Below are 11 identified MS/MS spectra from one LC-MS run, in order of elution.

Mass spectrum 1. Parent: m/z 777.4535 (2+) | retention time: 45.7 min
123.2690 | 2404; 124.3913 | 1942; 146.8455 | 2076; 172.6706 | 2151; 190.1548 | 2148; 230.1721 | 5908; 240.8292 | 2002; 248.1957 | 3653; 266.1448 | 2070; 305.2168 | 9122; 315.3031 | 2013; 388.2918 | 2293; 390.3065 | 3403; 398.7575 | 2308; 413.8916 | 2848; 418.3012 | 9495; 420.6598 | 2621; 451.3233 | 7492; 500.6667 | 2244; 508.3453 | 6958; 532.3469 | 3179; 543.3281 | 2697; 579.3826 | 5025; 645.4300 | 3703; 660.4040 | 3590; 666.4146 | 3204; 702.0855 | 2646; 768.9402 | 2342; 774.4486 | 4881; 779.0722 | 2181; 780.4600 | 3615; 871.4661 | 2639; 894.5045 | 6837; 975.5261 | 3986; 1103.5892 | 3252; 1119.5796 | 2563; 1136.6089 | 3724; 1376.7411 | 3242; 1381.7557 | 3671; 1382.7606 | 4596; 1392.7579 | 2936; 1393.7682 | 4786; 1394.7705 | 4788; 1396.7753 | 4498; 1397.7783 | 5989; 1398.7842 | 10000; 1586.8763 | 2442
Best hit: (tmtpro)-LNQNNSAGK(tmtpro) (confident)
Error: +6.8 ppm
Share of listed intensity explained: 47%
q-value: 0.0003
Marked peaks: {"y1": 451.32, "y2": 508.35, "y3": 579.38, "y4": 666.41, "y5": 780.46, "y6": 894.50, "y8": 1136.61, "b1": 418.30, "b2": 532.35, "b3": 660.40, "b4": 774.45, "b6": 975.53, "b8": 1103.59, "y8-NH3": 1119.58, "b5-NH3": 871.47, "a1": 390.31, "prec-NH3++": 768.94, "tag ion": 305.22}

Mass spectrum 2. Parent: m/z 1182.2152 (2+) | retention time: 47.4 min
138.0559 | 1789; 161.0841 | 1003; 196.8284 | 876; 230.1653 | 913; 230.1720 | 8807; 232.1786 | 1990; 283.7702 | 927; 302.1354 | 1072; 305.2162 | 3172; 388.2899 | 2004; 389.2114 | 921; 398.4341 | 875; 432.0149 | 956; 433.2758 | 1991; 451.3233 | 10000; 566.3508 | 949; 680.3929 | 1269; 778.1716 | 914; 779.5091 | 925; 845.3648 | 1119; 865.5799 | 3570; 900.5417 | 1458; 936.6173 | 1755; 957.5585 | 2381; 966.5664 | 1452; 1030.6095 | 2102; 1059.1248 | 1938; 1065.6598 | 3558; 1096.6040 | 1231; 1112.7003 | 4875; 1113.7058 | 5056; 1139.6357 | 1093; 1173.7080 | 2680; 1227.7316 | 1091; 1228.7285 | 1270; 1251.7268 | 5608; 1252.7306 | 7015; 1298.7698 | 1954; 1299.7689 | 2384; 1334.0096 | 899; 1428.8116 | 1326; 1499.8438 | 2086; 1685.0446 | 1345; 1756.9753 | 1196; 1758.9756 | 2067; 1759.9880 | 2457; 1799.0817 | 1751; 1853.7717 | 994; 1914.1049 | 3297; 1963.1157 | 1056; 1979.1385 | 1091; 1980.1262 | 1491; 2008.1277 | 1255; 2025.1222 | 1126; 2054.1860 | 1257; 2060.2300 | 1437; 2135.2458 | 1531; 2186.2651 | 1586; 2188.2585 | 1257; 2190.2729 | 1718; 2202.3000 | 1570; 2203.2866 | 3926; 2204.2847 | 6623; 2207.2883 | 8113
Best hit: (tmtpro)-QK(tmtpro)AEADK(tmtpro)NDK(tmtpro) (confident)
Error: +8.3 ppm
Share of listed intensity explained: 41%
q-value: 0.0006
Marked peaks: {"y1": 451.32, "y2": 566.35, "y3": 680.39, "y4": 1112.70, "y5": 1227.73, "y6": 1298.77, "b1": 433.28, "b2": 865.58, "b3": 936.62, "b4": 1065.66, "b6": 1251.73, "y9-NH3++": 957.56, "prec-NH3++": 1173.71, "tag ion": 305.22, "y4 iso1": 1113.71, "y5 iso1": 1228.73, "b6 iso1": 1252.73, "y6 iso1": 1299.77}

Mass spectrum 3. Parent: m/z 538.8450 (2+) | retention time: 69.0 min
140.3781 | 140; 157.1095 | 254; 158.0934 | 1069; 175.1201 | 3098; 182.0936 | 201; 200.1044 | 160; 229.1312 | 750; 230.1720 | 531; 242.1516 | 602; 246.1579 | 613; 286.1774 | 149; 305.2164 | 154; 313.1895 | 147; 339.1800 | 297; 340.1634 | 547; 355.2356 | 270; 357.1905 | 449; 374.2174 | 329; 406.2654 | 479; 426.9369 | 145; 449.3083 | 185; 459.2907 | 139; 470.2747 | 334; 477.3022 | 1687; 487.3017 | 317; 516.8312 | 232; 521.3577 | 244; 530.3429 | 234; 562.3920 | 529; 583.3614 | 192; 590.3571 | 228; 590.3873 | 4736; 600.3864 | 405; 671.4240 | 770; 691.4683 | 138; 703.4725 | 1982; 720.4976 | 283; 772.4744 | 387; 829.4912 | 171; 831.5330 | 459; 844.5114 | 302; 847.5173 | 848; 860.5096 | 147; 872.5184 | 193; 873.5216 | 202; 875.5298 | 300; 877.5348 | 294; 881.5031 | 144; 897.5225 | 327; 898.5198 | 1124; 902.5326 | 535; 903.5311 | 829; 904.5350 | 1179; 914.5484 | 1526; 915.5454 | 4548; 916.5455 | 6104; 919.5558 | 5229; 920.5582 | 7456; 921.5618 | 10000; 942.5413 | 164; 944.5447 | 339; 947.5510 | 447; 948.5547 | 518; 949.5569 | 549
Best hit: (tmtpro)-TALLQAR (fairly confident)
Error: +7.4 ppm
Share of listed intensity explained: 29%
Marked peaks: {"y1": 175.12, "y2": 246.16, "y3": 374.22, "y4": 487.30, "y5": 600.39, "y6": 671.42, "b1": 406.27, "b2": 477.30, "b3": 590.39, "b4": 703.47, "b5": 831.53, "y1-H2O": 157.11, "y1-NH3": 158.09, "y2-NH3": 229.13, "y3-NH3": 357.19, "y4-NH3": 470.27, "y5-NH3": 583.36, "b2-H2O": 459.29, "a2": 449.31, "a3": 562.39, "int. LQA": 313.19, "int. LLQ": 355.24, "tag ion": 305.22}

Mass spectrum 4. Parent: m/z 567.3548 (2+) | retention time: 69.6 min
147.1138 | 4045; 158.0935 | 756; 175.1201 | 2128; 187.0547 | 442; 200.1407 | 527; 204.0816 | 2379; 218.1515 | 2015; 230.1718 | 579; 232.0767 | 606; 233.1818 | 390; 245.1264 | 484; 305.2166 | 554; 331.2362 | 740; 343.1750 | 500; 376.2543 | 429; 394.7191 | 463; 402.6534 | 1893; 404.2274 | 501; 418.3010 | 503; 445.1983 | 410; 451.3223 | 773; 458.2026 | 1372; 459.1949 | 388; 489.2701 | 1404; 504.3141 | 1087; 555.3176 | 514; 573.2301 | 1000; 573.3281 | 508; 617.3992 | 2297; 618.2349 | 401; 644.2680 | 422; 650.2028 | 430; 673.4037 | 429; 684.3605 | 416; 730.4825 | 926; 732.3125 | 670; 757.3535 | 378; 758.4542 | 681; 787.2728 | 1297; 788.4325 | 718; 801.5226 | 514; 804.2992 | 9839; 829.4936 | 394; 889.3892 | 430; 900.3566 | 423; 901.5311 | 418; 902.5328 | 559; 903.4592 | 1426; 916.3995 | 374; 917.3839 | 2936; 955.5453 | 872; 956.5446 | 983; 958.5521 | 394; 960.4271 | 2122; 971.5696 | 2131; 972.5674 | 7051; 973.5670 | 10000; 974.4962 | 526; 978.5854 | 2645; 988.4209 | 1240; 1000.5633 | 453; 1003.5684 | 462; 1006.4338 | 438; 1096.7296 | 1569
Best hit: (tmtpro)-AQLLAASR (fairly confident)
Error: +5.4 ppm
Share of listed intensity explained: 12%
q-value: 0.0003
Marked peaks: {"y1": 175.12, "y4": 404.23, "y7": 758.45, "b1": 376.25, "b2": 504.31, "b3": 617.40, "b4": 730.48, "b5": 801.52, "y1-NH3": 158.09, "y2-NH3": 245.13, "tag ion": 305.22}

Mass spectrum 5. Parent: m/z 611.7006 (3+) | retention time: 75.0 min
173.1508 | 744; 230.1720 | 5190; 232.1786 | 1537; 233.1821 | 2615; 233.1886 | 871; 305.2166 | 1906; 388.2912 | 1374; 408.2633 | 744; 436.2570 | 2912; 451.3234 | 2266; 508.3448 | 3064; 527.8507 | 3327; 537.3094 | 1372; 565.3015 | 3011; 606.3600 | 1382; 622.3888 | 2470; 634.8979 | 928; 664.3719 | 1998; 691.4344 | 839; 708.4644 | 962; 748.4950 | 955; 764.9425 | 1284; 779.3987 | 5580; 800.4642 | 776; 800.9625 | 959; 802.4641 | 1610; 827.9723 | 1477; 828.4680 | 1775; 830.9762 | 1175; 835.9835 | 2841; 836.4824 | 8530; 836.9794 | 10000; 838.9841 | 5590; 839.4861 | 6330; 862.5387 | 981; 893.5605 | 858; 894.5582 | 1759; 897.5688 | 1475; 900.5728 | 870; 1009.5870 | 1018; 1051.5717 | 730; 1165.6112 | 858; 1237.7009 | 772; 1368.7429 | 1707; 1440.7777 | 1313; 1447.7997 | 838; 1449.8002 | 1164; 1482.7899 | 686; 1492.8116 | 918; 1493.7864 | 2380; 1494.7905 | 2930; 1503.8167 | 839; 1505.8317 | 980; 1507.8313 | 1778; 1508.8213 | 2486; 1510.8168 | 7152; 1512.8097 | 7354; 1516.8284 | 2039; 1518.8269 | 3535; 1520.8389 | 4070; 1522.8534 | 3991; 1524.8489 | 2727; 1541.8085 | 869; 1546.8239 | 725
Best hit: (tmtpro)-MEVDK(tmtpro)NGK(tmtpro) (confident)
Error: +8.3 ppm
Share of listed intensity explained: 21%
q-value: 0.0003
Marked peaks: {"y1": 451.32, "y2": 508.34, "y3": 622.39, "y4++": 527.85, "y6++": 634.90, "b1": 436.26, "b2": 565.30, "b3": 664.37, "b4": 779.40, "b5++": 606.36, "a1": 408.26, "a2": 537.31, "tag ion": 305.22}

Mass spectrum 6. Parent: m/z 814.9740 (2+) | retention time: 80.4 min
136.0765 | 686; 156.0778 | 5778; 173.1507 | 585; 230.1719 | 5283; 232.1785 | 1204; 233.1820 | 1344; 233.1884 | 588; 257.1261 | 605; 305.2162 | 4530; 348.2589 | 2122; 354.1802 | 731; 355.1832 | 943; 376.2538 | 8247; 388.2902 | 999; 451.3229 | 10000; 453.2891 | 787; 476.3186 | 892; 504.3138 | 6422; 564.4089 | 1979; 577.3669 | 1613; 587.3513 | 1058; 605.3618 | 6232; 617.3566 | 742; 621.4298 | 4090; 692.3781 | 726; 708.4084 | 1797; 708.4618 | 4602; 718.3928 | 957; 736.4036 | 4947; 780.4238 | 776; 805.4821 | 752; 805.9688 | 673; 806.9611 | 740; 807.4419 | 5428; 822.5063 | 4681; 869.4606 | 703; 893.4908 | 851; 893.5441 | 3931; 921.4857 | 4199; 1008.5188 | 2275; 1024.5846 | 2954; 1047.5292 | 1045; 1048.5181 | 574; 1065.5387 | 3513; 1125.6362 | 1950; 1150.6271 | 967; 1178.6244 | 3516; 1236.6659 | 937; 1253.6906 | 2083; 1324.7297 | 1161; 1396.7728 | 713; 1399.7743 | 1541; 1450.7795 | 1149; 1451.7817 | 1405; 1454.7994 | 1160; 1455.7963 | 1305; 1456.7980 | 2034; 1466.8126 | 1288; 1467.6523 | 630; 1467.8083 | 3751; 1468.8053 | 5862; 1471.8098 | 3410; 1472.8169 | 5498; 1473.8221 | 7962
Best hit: (tmtpro)-AQTMANSGIK(tmtpro) (confident)
Error: +7.5 ppm
Share of listed intensity explained: 62%
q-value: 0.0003
Marked peaks: {"y1": 451.32, "y2": 564.41, "y3": 621.43, "y4": 708.46, "y5": 822.51, "y6": 893.54, "y7": 1024.58, "y8": 1125.64, "y9": 1253.69, "b1": 376.25, "b2": 504.31, "b3": 605.36, "b4": 736.40, "b5": 807.44, "b6": 921.49, "b7": 1008.52, "b8": 1065.54, "b9": 1178.62, "y5-NH3": 805.48, "y9-NH3": 1236.67, "b3-H2O": 587.35, "b4-H2O": 718.39, "b8-H2O": 1047.53, "b8-NH3": 1048.52, "a1": 348.26, "a2": 476.32, "a3": 577.37, "a4": 708.41, "a6": 893.49, "a9": 1150.63, "prec-H2O++": 805.97, "tag ion": 305.22}

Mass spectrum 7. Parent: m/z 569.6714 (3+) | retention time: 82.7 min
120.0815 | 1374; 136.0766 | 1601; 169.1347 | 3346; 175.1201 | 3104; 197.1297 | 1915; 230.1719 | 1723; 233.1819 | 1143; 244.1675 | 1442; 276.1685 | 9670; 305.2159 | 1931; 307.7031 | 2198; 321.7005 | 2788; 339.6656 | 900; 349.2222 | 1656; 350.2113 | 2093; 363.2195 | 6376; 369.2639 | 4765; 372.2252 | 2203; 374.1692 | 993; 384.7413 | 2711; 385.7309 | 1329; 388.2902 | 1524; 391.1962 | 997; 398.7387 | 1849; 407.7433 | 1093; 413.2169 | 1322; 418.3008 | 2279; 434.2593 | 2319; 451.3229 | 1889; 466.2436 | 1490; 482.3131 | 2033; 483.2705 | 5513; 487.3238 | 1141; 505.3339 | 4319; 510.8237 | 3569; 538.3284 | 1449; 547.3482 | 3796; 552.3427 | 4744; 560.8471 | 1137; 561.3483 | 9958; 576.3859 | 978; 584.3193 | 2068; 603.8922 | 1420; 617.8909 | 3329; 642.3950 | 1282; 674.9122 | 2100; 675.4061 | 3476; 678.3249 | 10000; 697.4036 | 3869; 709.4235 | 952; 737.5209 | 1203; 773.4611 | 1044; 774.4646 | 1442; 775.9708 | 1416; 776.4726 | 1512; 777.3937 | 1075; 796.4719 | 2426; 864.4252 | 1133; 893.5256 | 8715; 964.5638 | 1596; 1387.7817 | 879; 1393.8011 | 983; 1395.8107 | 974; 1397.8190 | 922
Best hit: (tmtpro)-LSHTAPVLTPGPGR (confident)
Error: +7.2 ppm
Share of listed intensity explained: 33%
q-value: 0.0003
Marked peaks: {"y1": 175.12, "y5": 483.27, "y6": 584.32, "y7": 697.40, "y8": 796.47, "y8++": 398.74, "y9": 893.53, "y10": 964.56, "b1": 418.30, "b2": 505.33, "b3": 642.40, "b3++": 321.70, "b4++": 372.23, "b5++": 407.74, "y5-NH3": 466.24, "b2-H2O": 487.32, "b4-H2O++": 363.22, "tag ion": 305.22}

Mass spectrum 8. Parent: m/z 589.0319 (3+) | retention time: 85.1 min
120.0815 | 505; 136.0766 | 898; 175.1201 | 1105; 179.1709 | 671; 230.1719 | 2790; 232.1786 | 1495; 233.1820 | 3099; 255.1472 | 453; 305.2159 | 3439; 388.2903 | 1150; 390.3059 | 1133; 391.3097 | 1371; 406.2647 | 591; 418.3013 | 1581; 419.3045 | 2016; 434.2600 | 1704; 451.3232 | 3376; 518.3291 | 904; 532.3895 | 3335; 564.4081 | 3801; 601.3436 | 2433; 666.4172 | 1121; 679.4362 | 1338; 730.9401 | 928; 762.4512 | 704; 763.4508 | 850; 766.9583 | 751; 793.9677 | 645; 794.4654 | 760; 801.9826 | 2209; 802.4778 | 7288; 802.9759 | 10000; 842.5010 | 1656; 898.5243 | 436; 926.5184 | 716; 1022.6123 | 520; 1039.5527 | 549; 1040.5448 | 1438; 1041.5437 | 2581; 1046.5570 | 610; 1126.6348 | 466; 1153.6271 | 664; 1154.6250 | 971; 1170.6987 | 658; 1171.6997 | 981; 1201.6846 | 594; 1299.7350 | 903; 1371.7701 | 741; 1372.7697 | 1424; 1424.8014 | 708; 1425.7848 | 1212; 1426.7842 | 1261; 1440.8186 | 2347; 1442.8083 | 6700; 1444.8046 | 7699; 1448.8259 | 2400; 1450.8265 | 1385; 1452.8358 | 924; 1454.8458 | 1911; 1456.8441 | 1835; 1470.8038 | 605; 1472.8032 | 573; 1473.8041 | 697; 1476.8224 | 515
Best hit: (tmtpro)-EGK(tmtpro)YDLK(tmtpro) (confident)
Error: +7.7 ppm
Share of listed intensity explained: 19%
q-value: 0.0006
Marked peaks: {"y1": 451.32, "y2": 564.41, "y3": 679.44, "y4": 842.50, "y6++": 666.42, "b1": 434.26, "b5": 1201.68, "b5++": 601.34, "a1": 406.26, "imm. Y": 136.08, "tag ion": 305.22}

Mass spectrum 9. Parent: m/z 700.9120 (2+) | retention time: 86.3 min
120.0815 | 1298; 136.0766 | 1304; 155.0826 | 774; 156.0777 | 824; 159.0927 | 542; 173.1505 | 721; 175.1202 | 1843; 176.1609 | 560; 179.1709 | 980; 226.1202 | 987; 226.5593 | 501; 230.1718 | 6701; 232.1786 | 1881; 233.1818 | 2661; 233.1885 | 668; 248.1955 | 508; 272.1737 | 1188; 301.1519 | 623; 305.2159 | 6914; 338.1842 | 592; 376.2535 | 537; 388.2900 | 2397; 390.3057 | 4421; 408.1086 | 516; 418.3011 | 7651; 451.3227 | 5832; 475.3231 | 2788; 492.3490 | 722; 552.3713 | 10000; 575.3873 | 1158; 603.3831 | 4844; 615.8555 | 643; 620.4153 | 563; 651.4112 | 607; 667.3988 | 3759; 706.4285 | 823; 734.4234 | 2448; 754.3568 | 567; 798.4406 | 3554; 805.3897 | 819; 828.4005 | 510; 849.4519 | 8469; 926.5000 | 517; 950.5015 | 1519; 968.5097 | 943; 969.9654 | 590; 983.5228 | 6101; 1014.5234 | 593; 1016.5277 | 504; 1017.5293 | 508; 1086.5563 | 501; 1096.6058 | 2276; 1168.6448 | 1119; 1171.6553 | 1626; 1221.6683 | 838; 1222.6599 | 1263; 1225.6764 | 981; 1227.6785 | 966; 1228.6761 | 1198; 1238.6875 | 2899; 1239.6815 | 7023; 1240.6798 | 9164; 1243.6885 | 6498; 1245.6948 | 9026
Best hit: (tmtpro)-LGQMDTK(tmtpro) (confident)
Error: +7.4 ppm
Share of listed intensity explained: 46%
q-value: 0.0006
Marked peaks: {"y1": 451.32, "y2": 552.37, "y3": 667.40, "y4": 798.44, "y5": 926.50, "y6": 983.52, "b1": 418.30, "b2": 475.32, "b3": 603.38, "b4": 734.42, "b5": 849.45, "b6": 950.50, "a1": 390.31, "a3": 575.39, "a4": 706.43, "tag ion": 305.22}

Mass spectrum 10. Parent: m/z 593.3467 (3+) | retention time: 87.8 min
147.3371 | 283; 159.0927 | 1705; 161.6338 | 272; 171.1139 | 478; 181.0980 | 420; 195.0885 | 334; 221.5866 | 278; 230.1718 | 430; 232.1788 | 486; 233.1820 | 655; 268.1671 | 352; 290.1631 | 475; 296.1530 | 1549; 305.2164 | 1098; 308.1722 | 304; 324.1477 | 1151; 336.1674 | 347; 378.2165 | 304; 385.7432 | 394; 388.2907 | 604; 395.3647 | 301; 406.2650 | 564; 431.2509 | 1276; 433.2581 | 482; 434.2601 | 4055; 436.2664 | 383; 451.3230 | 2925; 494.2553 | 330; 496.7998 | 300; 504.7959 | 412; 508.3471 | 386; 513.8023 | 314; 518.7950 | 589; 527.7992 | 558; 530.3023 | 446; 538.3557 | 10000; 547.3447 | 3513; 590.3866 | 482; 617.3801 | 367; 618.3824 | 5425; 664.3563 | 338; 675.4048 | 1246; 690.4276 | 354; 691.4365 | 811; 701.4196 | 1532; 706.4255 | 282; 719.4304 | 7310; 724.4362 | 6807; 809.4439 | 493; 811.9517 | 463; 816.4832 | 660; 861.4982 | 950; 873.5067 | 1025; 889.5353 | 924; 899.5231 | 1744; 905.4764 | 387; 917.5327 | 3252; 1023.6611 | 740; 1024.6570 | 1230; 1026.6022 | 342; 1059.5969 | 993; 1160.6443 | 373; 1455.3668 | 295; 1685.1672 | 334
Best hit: (tmtpro)-EIATPTHWSK(tmtpro) (confident)
Error: +9.2 ppm
Share of listed intensity explained: 79%
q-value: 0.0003
Marked peaks: {"y1": 451.32, "y2": 538.36, "y3": 724.44, "y4": 861.50, "y4++": 431.25, "y6": 1059.60, "y6++": 530.30, "y7": 1160.64, "b1": 434.26, "b2": 547.34, "b3": 618.38, "b4": 719.43, "b5": 816.48, "b6": 917.53, "b7++": 527.80, "b9++": 664.36, "y3-H2O": 706.43, "b4-H2O": 701.42, "b6-H2O": 899.52, "b7-H2O++": 518.80, "a1": 406.27, "a3": 590.39, "a4": 691.44, "a6": 889.54, "int. HW-CO": 296.15, "int. HW": 324.15, "int. PTH": 336.17, "imm. W": 159.09, "tag ion": 305.22}

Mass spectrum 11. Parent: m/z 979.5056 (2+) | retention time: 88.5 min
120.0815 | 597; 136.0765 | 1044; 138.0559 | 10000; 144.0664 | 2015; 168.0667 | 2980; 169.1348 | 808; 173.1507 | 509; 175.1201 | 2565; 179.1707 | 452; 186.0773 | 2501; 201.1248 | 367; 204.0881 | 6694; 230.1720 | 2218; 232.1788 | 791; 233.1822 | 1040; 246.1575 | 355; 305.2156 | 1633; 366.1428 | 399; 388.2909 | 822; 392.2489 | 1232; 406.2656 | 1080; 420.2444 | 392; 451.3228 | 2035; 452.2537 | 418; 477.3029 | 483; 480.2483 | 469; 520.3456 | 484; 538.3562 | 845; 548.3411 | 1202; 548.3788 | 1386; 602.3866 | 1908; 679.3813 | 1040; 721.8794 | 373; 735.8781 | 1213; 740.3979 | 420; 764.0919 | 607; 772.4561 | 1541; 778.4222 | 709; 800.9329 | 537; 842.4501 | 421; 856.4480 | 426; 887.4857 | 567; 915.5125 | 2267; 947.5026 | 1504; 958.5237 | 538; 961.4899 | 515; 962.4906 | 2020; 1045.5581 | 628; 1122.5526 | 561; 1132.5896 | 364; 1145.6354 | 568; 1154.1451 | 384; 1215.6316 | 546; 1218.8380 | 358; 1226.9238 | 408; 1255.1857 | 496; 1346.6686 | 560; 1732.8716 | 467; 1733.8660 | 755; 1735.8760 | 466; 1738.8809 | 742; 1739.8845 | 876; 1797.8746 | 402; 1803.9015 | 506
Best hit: (tmtpro)-TAAMM(ox)SSADSFSK(tmtpro) (confident)
Error: +9.4 ppm
Share of listed intensity explained: 22%
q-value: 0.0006
Marked peaks: {"y1": 451.32, "y2": 538.36, "y4": 772.46, "y5": 887.49, "y6": 958.52, "y7": 1045.56, "y8": 1132.59, "b1": 406.27, "b2": 477.30, "b3": 548.34, "b4": 679.38, "y9-CH4SO": 1215.63, "y10-CH4SO": 1346.67, "b9-CH4SO": 1122.55, "a3": 520.35, "prec-CH4SO++": 947.50, "imm. F": 120.08, "tag ion": 305.22}

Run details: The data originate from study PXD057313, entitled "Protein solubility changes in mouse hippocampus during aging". Sample source (organism): Mus musculus. Recorded for this sample: run type: fraction series; material: hippocampus; fraction: 1. Digestion: trypsin. Instrument = Orbitrap Exploris 480; fragmentation = HCD.